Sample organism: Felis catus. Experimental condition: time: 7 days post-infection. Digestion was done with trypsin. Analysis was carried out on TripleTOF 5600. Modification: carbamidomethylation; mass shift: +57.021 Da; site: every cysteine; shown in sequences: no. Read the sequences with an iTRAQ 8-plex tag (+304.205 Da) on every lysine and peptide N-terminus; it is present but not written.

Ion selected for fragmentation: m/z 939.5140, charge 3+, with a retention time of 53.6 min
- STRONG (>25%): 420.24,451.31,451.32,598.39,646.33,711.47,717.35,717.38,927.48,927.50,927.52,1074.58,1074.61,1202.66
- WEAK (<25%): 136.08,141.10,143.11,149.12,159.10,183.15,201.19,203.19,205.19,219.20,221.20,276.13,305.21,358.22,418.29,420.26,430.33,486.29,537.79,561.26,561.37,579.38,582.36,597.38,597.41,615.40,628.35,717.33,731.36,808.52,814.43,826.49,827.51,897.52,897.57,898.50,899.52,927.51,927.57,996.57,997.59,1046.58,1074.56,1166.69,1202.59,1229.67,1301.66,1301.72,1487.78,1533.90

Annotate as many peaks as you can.
y1 +K at 451.32, y2 +F at 598.39, y3 +L at 711.47, y4 +D at 826.49, y5 +A at 897.52, y8 +GIV at 1166.69, b1 +D at 420.24, b3 +PE at 646.33, b4 +A at 717.38, b5 +P at 814.43, b6 +I at 927.51, b7 +F at 1074.58, b8 +Q at 1202.66, b9 +V at 1301.72, b11 +AD at 1487.78, a6 at 899.52, a7 at 1046.58, immonium Y at 136.08

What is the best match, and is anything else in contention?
{"DPEAPIFQVADYGIVADLFK": "firm"}